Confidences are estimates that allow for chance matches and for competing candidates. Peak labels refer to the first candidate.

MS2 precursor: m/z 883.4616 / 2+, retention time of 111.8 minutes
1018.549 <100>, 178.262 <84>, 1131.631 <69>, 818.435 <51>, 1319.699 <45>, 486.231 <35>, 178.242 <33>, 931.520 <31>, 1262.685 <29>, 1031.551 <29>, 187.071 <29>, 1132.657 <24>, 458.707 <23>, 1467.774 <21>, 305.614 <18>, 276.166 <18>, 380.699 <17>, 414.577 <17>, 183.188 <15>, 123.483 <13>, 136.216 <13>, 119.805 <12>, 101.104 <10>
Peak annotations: 187.071 = b2, 276.166 = y2, 486.231 = b5-H2O, 818.435 = y7, 931.520 = y8, 1018.549 = y9, 1131.631 = y10, 1262.685 = y11, 1319.699 = y12
Best hit: EGLFGMLSILNDSLTR
Certainty: 99%
Monoisotopic mass: 1764.9080 Da; Mass error: +0.4 ppm; Intensity explained: 55%; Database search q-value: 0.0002

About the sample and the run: The sample: organism: Saccharomyces cerevisiae. Proteins were proteolysed with trypsin. The data were collected using HCD fragmentation.